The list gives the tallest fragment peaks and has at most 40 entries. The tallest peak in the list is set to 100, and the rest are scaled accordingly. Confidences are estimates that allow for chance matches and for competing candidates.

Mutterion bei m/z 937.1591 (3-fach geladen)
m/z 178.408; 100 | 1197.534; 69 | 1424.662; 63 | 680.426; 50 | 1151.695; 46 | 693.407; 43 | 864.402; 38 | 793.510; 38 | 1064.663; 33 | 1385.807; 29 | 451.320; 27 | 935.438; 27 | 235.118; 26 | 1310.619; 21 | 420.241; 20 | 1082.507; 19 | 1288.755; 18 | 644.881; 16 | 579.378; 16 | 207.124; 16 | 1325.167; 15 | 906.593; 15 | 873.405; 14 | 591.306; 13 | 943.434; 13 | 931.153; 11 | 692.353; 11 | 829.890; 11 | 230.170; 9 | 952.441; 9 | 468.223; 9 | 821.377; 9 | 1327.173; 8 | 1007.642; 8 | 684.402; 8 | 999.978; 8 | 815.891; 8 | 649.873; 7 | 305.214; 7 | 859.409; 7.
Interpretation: (+304.21)-DGNTGDAFDINPHSGTIITQK(+304.21), 0.99
PTMs: a TMTpro tag on the N-terminus and a TMTpro tag on K21
Theoretical neutral mass: 2808.4539 Da
Precursor error: +0.5 ppm
Share of listed intensity explained: 82%
Cleavages seen: 18 of 20
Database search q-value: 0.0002
Species: Homo sapiens
Neutral mass: 2808.455 Da
Order taken from the database: G2-N3, G5-D6
Assigned peaks: 1197.53 = b9; 1424.66 = b11; 680.43 = y3; 1151.70 = y8; 693.41 = y10++; 864.40 = b6; 793.51 = y4; 1064.66 = y7; 1385.81 = y10; 451.32 = y1; 935.44 = b7; 235.12 = int. PH; 1310.62 = b10; 420.24 = b1; 1082.51 = b8; 1288.76 = y9; 644.88 = y9++; 579.38 = y2; 207.12 = int. PH-CO; 906.59 = y5; 873.41 = b14++; 591.31 = b3; 943.43 = b16-H2O++; 931.15 = precursor-H2O+++; 692.35 = b4; 829.89 = b13++; 952.44 = b16++; 821.38 = b13-NH3++; 1007.64 = y6; 684.40 = y10-H2O++; 999.98 = b17-H2O++; 305.21 = intact tag

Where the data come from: The material is from Homo sapiens. Sample details: strain: HCT116; material: cell lysate; extract: soluble fraction after 48-58 °C heat gradient; multiplexed treatments: water control, O-acetyl-ADP-ribose, ADP-ribose, nicotinamide, NAD, AMP (1 mM each). Digestion of the proteins employed trypsin. Fragment spectra were generated by HCD and measured on Orbitrap Fusion Lumos.